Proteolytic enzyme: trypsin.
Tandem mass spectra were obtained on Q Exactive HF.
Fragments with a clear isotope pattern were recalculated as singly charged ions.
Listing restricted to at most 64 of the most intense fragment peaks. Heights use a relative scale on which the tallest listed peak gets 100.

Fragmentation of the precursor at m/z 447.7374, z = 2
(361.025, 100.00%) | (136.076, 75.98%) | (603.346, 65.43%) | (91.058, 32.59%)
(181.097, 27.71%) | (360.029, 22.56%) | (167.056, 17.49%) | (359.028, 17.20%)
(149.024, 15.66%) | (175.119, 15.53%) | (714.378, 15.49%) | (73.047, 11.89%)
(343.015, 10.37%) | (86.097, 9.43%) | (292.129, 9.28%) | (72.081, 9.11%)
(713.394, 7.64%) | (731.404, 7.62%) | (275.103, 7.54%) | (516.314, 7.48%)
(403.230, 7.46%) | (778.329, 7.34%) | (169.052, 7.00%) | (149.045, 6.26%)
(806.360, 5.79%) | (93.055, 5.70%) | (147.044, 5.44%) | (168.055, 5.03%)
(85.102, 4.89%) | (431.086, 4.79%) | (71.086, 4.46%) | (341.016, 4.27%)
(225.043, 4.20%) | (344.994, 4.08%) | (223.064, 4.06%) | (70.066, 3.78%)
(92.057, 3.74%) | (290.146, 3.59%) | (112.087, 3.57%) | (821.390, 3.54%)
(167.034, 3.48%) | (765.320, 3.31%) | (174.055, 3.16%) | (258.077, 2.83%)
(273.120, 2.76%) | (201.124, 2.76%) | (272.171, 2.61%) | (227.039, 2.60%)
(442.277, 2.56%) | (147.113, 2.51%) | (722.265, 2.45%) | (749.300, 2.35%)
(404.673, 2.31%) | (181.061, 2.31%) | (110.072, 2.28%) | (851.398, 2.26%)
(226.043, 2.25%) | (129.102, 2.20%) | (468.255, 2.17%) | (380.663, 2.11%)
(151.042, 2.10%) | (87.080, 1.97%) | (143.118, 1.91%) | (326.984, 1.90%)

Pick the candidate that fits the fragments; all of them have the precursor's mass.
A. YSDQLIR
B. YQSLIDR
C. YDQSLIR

Choice B, YQSLIDR.

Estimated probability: 0.99
Annotation: 86.097 = immonium L/I, 112.087 = immonium R-NH3, 136.076 = immonium Y, 175.119 = y1, 273.120 = y2-NH3, 275.103 = b2-NH3, 290.146 = y2, 292.129 = b2, 403.230 = y3, 516.314 = y4, 603.346 = y5, 713.394 = y6-H2O, 714.378 = y6-NH3, 731.404 = y6